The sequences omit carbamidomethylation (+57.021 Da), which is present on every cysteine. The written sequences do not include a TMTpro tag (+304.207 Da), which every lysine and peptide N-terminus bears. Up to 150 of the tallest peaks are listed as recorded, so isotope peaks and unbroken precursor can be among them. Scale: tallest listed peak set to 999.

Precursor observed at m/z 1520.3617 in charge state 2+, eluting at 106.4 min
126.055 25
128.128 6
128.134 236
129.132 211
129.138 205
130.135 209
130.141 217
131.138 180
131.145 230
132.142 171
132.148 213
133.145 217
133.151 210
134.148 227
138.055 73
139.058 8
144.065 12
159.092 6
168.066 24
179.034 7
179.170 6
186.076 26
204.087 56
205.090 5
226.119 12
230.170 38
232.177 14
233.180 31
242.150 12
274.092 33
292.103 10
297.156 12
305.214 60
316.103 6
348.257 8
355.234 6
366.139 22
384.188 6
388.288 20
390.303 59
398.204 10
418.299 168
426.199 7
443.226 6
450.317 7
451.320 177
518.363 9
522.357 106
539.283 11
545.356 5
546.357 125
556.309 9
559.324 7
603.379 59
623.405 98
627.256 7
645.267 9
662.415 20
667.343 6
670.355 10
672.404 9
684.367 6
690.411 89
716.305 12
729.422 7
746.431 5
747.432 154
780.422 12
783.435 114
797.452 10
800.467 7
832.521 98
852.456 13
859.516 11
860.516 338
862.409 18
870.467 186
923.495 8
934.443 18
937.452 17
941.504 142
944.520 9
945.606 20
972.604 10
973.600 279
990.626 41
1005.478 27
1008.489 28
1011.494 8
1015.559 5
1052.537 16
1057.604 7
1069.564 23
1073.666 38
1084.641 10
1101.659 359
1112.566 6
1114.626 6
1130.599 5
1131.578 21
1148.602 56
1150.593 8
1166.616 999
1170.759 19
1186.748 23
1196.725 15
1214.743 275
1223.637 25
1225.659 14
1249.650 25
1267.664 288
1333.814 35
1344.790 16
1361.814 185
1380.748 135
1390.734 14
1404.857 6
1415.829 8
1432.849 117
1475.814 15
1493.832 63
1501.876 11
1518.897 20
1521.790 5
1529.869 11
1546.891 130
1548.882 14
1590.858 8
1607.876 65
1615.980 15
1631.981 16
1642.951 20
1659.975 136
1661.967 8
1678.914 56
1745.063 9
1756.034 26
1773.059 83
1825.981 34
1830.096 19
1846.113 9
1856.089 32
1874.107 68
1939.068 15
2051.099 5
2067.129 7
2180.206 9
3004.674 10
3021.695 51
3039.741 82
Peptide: IQGSGILQLFANLLTPQASCTAK
Chance of being right: 0.99
Calculated monoisotopic mass: 3038.7084 Da
Bond coverage: 22 of 22
Precursor neutral mass: 3038.709 Da
Order not fixed by the main ion series: none
Matched peaks:
451.320 → y1
522.357 → y2
623.405 → y3
783.435 → y4
870.467 → y5
941.504 → y6
1069.564 → y7
1166.616 → y8
1267.664 → y9
1380.748 → y10
1493.832 → y11
1607.876 → y12
1678.914 → y13
1825.981 → y14
1939.068 → y15
2067.129 → y16
2180.206 → y17
418.299 → b1
546.357 → b2
603.379 → b3
690.411 → b4
747.432 → b5
860.516 → b6
973.600 → b7
1101.659 → b8
1214.743 → b9
1361.814 → b10
1432.849 → b11
1546.891 → b12
1659.975 → b13
1773.059 → b14
1874.107 → b15
852.456 → y5-H2O
923.495 → y6-H2O
1052.537 → y7-NH3
1148.602 → y8-H2O
1249.650 → y9-H2O
1475.814 → y11-H2O
1590.858 → y12-NH3
672.404 → b4-H2O
729.422 → b5-H2O
1084.641 → b8-NH3
1196.725 → b9-H2O
1344.790 → b10-NH3
1415.829 → b11-NH3
1529.869 → b12-NH3
1642.951 → b13-NH3
1756.034 → b14-NH3
1856.089 → b15-H2O
390.303 → a1
518.363 → a2
662.415 → a4
832.521 → a6
945.606 → a7
1073.666 → a8
1186.748 → a9
1333.814 → a10
1404.857 → a11
1518.897 → a12
1631.981 → a13
1745.063 → a14
1846.113 → a15
226.119 → internal-PQ
242.150 → internal-LQ
297.156 → internal-PQA
355.234 → internal-ILQ
384.188 → internal-PQAS
398.204 → internal-TPQA
645.267 → internal-PQASCT
305.214 → whole tag
128.128 → reporter
128.134 → reporter
129.132 → reporter
129.138 → reporter
130.135 → reporter
130.141 → reporter
131.138 → reporter
131.145 → reporter
132.142 → reporter
132.148 → reporter
133.145 → reporter
133.151 → reporter
134.148 → reporter

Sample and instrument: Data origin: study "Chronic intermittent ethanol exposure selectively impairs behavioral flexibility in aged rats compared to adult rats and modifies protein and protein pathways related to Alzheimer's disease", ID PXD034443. Sample origin: Rattus norvegicus. The sample: material: hippocampus; time: aged (70 weeks old at start); tmt mix: ethanol gavage and water gavage rats; fraction: 16. Enzyme: trypsin. Which instrument? Q Exactive HF.